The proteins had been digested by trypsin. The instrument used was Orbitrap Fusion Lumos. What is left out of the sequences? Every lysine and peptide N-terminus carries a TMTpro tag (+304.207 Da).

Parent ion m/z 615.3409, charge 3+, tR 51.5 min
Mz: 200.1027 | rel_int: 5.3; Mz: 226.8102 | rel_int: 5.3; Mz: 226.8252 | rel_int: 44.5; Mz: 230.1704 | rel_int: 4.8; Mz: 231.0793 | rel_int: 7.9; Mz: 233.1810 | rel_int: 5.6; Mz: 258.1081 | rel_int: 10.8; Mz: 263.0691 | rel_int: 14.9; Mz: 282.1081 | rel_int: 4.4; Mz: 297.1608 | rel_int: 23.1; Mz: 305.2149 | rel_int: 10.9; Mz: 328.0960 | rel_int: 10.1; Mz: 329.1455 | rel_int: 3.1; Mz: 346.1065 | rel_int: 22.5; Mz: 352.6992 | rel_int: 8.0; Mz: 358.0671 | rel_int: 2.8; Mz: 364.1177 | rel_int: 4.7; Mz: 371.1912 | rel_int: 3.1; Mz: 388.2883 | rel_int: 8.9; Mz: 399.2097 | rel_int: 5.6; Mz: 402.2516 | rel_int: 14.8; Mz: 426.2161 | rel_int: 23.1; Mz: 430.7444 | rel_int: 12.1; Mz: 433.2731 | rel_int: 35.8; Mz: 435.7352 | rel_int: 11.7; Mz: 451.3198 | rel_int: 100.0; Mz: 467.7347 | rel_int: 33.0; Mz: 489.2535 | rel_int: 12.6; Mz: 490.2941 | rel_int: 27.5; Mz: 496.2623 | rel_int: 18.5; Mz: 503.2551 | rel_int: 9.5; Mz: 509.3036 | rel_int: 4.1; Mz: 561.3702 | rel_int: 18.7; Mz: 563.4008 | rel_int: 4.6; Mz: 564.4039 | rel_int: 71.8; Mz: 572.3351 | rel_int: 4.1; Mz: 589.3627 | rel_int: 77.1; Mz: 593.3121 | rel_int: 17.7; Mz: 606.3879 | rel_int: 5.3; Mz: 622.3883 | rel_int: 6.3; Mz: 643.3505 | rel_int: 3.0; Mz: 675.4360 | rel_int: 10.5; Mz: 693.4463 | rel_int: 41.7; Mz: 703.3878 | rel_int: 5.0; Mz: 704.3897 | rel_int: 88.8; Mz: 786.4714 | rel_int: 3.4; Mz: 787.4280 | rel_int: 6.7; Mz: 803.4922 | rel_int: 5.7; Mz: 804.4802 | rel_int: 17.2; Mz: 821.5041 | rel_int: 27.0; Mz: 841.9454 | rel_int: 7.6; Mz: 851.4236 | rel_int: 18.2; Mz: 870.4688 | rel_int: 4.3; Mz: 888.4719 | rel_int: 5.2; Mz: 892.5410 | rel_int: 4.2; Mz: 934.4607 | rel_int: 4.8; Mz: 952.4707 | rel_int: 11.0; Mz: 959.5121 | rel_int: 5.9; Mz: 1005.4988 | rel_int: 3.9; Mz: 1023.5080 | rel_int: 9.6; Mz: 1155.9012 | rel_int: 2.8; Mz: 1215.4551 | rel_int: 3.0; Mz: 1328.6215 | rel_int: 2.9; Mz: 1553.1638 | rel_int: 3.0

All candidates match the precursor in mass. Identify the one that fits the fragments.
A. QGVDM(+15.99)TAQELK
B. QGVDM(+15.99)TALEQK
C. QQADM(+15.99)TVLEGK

The answer is A. Per candidate, the matched b and y ions number 12 for A, 10 for B and 2 for C.

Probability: 99%
Matched peaks: 451.3198 [y1+], 564.4039 [y2+], 693.4463 [y3+], 821.5041 [y4+], 892.5410 [y5+], 433.2731 [b1+], 490.2941 [b2+], 589.3627 [b3+], 704.3897 [b4+], 851.4236 [b5+], 952.4707 [b6+], 1023.5080 [b7+], 675.4360 [y3-H2O+], 803.4922 [y4-H2O+], 804.4802 [y4-NH3+], 402.2516 [y4-H2O++], 572.3351 [b3-NH3+], 787.4280 [b5-CH4SO+], 888.4719 [b6-CH4SO+], 934.4607 [b6-H2O+], 959.5121 [b7-CH4SO+], 1005.4988 [b7-H2O+], 561.3702 [a3+], 200.1027 [internal-AQ], 258.1081 [internal-QE], 263.0691 [internal-DM(+15.99)], 329.1455 [internal-AQE], 346.1065 [internal-DM(+15.99)T-H2O], 364.1177 [internal-DM(+15.99)T], 371.1912 [internal-QEL], 305.2149 [whole tag]